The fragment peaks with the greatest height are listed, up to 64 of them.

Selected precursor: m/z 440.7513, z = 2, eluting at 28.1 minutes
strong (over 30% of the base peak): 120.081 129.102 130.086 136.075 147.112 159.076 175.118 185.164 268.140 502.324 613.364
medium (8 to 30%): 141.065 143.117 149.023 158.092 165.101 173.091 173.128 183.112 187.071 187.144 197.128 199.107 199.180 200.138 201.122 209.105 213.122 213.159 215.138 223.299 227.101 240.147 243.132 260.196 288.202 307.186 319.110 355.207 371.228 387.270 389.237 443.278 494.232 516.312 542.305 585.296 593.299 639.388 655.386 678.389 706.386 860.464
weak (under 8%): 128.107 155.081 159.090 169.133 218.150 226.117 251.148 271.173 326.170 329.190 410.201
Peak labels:
| m/z | ion |
|---|---|
| 175.12 | y1 +R |
| 288.20 | y2 +L |
| 387.27 | y3 +V |
| 516.31 | y4 +E |
| 613.36 | y5 +P |
| 307.19 | y5^2 |
| 268.14 | b2 +(-17.03)-QR |
| 494.23 | b4 +PE |
| 593.30 | b5 +V |
| 706.39 | b6 +L |
| 158.09 | y1-NH3 |
| 271.17 | y2-NH3 |
| 240.15 | a2 |
| 678.39 | a6 |
| 326.17 | PEV internal |
Call: (-17.03)-QRPEVLR
Certainty: confident
PTMs: cyclisation to pyroglutamate on the N-terminus
Chemical formula: C38H65N13O11
Monoisotopic mass: 879.4927 Da
Precursor mass error: -5.2 ppm
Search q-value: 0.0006
Organism: Mus musculus

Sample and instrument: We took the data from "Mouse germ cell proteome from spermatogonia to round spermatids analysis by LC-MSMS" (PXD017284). Organism: Mus musculus. Sample conditions: material: male germ cells; fraction: fraction 2. Digestion enzyme: trypsin. Fragment spectra were generated by HCD and measured on Q Exactive HF.